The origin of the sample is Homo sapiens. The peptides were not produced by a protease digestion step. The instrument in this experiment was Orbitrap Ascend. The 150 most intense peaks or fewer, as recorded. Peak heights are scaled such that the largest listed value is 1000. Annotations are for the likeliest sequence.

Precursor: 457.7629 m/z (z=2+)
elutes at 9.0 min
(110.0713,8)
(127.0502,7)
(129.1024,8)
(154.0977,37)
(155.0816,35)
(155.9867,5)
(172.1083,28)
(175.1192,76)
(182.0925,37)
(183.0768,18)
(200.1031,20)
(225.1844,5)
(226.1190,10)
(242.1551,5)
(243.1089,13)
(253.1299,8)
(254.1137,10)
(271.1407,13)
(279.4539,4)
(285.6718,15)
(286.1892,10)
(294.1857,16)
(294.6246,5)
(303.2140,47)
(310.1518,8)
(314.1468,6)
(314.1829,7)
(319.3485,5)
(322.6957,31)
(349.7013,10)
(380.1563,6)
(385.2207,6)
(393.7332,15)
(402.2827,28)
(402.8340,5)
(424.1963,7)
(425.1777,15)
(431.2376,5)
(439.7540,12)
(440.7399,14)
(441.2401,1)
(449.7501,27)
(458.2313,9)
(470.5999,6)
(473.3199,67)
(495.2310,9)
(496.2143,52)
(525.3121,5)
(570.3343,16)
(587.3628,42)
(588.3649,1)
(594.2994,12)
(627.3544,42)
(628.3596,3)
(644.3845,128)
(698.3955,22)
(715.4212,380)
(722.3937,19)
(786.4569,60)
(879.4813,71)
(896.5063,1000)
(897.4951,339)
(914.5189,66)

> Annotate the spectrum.
175.1192 → y1
303.2140 → y2
402.2827 → y3
473.3199 → y4
587.3628 → y5
294.1857 → y5^2
644.3845 → y6
322.6957 → y6^2
715.4212 → y7
786.4569 → y8
393.7332 → y8^2
200.1031 → b2
271.1407 → b3
286.1892 → y2-17
570.3343 → y5-17
285.6718 → y5-17^2
627.3544 → y6-17
314.1829 → y6-17^2
698.3955 → y7-17
349.7013 → y7-17^2
385.2207 → y8-17^2
182.0925 → b2-18
183.0768 → b2-17
253.1299 → b3-18
254.1137 → b3-17
310.1518 → b4-18
424.1963 → b5-18
425.1777 → b5-17
495.2310 → b6-18
496.2143 → b6-17
594.2994 → b7-18
722.3937 → b8-18
172.1083 → a2
914.5189 → precursor
243.1089 → internal-AGN
314.1468 → internal-AAGN
588.3649 → y5 isotope
628.3596 → y6-17 isotope

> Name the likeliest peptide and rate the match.
QAAGNAVKR (99%)

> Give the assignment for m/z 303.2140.
Identity of m/z 303.2140: y2 - the last 2 residues (KR), charge 1+.

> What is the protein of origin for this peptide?
Talin-1 (TLN1, Q9Y490), residues 2457 to 2465; it is shared, with other genes numbering 1.

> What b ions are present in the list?
b2 and b3.

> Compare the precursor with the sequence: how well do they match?
The theoretical m/z is 457.7620, which gives an error of +2.1 ppm.